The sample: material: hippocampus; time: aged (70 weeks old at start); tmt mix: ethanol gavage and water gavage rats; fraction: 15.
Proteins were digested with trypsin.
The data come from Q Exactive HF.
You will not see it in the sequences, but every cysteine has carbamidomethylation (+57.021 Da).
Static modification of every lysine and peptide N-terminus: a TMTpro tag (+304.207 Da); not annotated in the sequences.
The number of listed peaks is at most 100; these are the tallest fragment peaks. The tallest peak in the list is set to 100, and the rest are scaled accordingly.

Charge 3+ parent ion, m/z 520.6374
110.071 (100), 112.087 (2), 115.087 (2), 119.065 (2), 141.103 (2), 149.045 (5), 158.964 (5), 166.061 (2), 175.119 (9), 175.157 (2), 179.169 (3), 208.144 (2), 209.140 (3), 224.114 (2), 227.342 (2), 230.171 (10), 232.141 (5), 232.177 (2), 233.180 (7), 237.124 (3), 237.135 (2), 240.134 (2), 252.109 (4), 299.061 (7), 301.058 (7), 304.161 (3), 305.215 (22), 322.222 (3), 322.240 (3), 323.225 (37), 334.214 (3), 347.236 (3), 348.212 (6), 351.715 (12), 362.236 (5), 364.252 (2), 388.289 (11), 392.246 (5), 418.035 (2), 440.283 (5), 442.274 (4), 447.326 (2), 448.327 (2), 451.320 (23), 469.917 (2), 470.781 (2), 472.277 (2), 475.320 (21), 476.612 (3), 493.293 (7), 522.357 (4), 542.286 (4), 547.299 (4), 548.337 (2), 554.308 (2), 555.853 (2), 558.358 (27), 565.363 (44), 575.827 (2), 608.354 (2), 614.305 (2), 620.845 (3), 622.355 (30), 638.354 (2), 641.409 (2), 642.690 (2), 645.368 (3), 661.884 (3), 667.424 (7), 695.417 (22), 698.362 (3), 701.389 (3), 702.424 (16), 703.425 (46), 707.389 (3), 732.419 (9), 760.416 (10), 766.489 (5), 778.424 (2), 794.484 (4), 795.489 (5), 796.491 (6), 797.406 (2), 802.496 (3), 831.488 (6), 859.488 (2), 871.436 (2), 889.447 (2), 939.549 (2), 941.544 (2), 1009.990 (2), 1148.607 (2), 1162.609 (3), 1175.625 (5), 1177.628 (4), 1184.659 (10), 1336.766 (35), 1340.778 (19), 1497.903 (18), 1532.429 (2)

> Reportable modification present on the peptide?
Yes, it bears oxidation on M3.

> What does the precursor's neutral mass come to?
(m/z − 1.00728) × 3 = 1558.890 Da.

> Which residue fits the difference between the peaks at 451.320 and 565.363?
The residue mass of asparagine (N) is 114.043, which matches the gap of 114.043.

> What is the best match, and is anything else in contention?
GLM[+15.9949]HVHNK, 95%

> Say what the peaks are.
imm H at 110.071; y2 at 565.363; b3 at 622.355; b3-CH4SO at 558.358; y1 at 451.320; b4-CH4SO at 695.417; cleaved tag at 305.215; b2 at 475.320; y3 at 702.424; y3 2+ at 351.715; b1 at 362.236; b5-CH4SO at 794.484; a2 at 447.326; y2-NH3 at 548.337